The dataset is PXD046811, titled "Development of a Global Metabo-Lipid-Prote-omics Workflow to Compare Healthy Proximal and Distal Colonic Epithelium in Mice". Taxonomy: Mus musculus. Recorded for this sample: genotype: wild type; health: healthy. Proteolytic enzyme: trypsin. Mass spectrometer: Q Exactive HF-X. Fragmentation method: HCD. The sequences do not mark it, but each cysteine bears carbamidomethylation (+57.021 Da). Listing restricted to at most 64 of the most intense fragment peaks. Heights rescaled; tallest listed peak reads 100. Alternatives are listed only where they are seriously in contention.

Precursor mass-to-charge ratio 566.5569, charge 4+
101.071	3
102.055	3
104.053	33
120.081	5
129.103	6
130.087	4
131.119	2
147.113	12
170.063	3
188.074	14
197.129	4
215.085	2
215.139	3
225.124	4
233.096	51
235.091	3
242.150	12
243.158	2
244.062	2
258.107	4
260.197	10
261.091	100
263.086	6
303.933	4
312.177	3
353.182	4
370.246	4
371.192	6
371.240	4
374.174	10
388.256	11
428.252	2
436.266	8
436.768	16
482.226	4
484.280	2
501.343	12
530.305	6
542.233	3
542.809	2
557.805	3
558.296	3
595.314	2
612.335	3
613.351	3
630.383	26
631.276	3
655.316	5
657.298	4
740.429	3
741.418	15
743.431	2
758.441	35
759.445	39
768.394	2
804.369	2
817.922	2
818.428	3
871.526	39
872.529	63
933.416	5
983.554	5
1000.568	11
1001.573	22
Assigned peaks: none
Best candidate: unidentified
Neutral mass: 2262.198 Da
Seems to contain ions of: MELQEIQLK (2+), giving y1 147.113, y2 260.197, b2 261.091, b3 374.174, y3 388.256, y4 501.343, y5 630.383, b5 631.276, y6 758.441, y7 871.526, y8 1000.568